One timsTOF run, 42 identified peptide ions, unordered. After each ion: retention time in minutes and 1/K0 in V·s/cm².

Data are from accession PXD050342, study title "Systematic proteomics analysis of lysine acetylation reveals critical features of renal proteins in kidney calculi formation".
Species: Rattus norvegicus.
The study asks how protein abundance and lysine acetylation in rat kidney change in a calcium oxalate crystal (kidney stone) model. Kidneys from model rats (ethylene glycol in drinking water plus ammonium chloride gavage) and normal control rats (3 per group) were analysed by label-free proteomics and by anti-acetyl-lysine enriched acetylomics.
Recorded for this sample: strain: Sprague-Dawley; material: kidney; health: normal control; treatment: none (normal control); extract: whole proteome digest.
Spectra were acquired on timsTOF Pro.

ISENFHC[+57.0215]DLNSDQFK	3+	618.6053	35.9	0.837
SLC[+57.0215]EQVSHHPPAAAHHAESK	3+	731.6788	7.8	0.982
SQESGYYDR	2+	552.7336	9.1	0.897
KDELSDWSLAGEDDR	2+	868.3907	44.2	1.093
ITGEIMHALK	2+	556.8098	30.8	0.944
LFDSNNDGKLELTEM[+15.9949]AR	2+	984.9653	40.6	1.171
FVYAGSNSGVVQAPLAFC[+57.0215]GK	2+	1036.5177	65.2	1.210
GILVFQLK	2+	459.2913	67.9	0.842
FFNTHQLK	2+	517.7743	19.9	0.889
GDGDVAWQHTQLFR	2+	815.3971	46.9	1.088
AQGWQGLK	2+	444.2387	23.1	0.804
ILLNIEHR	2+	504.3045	31.6	0.882
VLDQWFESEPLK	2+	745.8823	67.9	1.086
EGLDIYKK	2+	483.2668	18.9	0.855
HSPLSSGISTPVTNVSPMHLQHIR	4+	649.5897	46.4	0.932
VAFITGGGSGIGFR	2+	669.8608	59.9	0.973
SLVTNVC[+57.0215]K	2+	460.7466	17.6	0.819
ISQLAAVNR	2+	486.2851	19.3	0.852
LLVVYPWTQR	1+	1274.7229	69.3	1.364
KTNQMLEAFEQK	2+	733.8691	34.5	1.041
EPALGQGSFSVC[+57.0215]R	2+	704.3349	38.7	0.996
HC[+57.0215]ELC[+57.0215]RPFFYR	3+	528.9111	34.9	0.861
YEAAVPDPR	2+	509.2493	21.1	0.868
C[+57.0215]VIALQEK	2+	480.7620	27.1	0.830
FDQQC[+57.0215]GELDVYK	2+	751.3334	34.9	1.021
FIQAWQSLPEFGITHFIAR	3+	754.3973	80.1	1.041
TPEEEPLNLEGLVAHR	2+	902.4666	60.8	1.139
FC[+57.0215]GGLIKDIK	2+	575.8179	34.5	0.953
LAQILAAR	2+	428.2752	30.8	0.819
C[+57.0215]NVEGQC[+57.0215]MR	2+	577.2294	8.9	0.901
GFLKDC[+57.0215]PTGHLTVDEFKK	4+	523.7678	38.2	0.849
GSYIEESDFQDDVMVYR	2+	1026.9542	63.6	1.188
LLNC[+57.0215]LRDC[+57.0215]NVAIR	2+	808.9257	39.0	1.107
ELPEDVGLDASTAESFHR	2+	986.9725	49.5	1.247
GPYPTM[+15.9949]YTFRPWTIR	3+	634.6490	60.5	0.904
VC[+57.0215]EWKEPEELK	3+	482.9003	27.8	0.816
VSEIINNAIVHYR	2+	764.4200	44.2	1.100
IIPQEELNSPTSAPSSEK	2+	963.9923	32.9	1.158
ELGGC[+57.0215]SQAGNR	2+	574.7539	7.9	0.911
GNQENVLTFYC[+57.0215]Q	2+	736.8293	61.5	1.025
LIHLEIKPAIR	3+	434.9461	42.1	0.840
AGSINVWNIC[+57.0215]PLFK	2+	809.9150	79.7	1.084